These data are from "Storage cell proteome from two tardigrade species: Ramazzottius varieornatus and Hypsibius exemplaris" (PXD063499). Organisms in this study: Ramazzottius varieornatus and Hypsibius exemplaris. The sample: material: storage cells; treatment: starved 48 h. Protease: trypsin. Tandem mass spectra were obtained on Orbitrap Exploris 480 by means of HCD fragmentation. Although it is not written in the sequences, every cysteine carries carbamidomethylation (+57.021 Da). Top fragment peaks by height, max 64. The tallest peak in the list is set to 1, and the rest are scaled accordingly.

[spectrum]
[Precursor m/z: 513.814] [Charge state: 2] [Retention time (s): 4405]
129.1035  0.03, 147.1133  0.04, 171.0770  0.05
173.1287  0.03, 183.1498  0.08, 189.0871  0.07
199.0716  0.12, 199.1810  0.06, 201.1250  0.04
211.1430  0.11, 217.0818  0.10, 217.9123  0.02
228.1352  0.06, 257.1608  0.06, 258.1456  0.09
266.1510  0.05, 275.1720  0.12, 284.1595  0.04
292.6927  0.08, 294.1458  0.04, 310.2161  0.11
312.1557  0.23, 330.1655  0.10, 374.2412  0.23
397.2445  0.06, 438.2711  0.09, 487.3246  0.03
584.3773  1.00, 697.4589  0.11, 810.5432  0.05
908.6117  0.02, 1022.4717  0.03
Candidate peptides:
- ESLIPIVQK	secure, 99%
PTMs: none | Chemical formula: C47H83N11O14 | Protein: Malate dehydrogenase, cytoplasmic (BV898_17938, A0A9X6RN12) | Location: 225-233 | Protein's organism: Hypsibius exemplaris | Precursor neutral mass: 1025.613 Da
Peak annotations:
y5+	584.3773
b3-H2O+	312.1557
y3+	374.2412
y2+	275.1720
b2-H2O+	199.0716
internal IP	211.1430
y6+	697.4589
b2+	217.0818
b3+	330.1655
internal PIVQ	438.2711
y2-NH3+	258.1456
internal IP-CO	183.1498
y5++	292.6927
a2+	189.0871
internal VQ	228.1352
y2-H2O+	257.1608
y7+	810.5432
y1+	147.1133
internal SL	201.1250
internal SL-CO	173.1287
y4+	487.3246
y1-H2O+	129.1035